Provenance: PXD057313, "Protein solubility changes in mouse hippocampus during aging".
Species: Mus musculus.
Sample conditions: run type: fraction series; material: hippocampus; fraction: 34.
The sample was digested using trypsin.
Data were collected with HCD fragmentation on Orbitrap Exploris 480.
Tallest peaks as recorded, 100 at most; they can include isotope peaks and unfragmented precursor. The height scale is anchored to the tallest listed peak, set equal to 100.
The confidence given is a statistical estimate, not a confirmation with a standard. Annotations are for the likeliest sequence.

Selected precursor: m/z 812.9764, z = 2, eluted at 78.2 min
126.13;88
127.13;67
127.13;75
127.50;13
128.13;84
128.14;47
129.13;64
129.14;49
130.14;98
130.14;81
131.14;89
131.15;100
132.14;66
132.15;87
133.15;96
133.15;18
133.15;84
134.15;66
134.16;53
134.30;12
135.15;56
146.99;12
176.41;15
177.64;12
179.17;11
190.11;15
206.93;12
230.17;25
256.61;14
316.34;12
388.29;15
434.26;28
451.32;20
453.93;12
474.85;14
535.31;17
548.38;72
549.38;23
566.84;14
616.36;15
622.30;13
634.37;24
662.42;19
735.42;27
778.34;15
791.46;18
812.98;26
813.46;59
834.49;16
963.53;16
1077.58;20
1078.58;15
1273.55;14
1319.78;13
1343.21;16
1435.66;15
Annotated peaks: 451.32 = y1 +K(tmtpro); 548.38 = y2 +P; 662.42 = y3 +N; 791.46 = y4 +E; 434.26 = b1 +(tmtpro)-E; 535.31 = b2 +T; 634.37 = b3 +V; 735.42 = b4 +T; 834.49 = b5 +V; 963.53 = b6 +E; 1077.58 = b7 +N; 616.36 = b3-H2O; 812.98 = precursor^2+; 126.13 = tag reporter; 127.13 = tag reporter; 127.13 = tag reporter; 128.13 = tag reporter; 128.14 = tag reporter; 129.13 = tag reporter; 129.14 = tag reporter; 130.14 = tag reporter; 130.14 = tag reporter; 131.14 = tag reporter; 131.15 = tag reporter; 132.14 = tag reporter; 132.15 = tag reporter; 133.15 = tag reporter; 133.15 = tag reporter; 133.15 = tag reporter; 134.15 = tag reporter; 134.16 = tag reporter; 135.15 = tag reporter; 549.38 = y2 iso1; 1078.58 = b7 iso1
ID: (tmtpro)-ETVTVENPK(tmtpro)
Probability correct: 99%
PTMs: a TMTpro tag on the N-terminus and a TMTpro tag on K9
Calculated mass: 1623.9329 Da
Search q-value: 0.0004
Source protein: CBP80/20-dependent translation initiation factor (Ctif, Q6PEE2)
Taxon: Mus musculus
Neutral mass: 1623.938 Da